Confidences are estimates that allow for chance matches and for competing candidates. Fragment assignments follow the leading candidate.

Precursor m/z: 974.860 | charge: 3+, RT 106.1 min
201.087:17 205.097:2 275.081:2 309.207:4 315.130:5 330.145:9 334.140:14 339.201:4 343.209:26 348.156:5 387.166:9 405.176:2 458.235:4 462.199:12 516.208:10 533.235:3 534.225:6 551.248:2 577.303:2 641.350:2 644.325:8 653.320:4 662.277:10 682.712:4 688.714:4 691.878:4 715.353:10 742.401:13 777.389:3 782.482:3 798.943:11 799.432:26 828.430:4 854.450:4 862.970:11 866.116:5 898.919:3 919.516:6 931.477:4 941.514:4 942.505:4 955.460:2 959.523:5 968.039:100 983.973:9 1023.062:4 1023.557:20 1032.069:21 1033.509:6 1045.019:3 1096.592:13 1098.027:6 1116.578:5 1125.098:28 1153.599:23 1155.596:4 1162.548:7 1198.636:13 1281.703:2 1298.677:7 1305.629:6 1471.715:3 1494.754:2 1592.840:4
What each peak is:
  201.087 int EA
  205.097 int FG
  315.130 int GEQ
  330.145 int EAF-H2O
  334.140 int FGE
  339.201 int QPL
  343.209 y3
  348.156 int EAF
  405.176 int EAFG
  458.235 y4
  462.199 int FGEQ
  577.303 y10++
  641.350 y11++
  691.878 y12++
  715.353 y6
  742.401 y13++
  798.943 y14++
  828.430 y7
  854.450 y15-NH3++
  862.970 y15++
  866.116 y23+++
  919.516 y16++
  941.514 y8
  942.505 y25+++
  959.523 y17-NH3++
  968.039 y17++
  1023.062 y18-H2O++
  1023.557 y18-NH3++
  1032.069 y18++
  1096.592 y19++
  1116.578 y20-NH3++
  1125.098 y20++
  1153.599 y10
  1198.636 y21++
  1281.703 y11
  1298.677 y23++
Leading candidate: PTKEAFGEQPLQLTTKPDLLAWDPAR
Confidence: 0.90
Elemental formula: C133H208N34O40
Calculated monoisotopic mass: 2921.5287 Da
Explained intensity: 73%
Protein match: E3 SUMO-protein ligase CBX4 (CBX4, O00257)
Protein positions: 350-375
Precursor neutral mass: 2921.558 Da
Order taken from the database: T2-K3, E4-A5, P17-D18, A21-W22, P24-R26

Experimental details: The sample was taken from Homo sapiens. Sample details: strain: U2OS; treatment: hydroxyurea; time: 24 h; extract: His10-SUMO-2 conjugate purification (denaturing). The fragmentation method was HCD.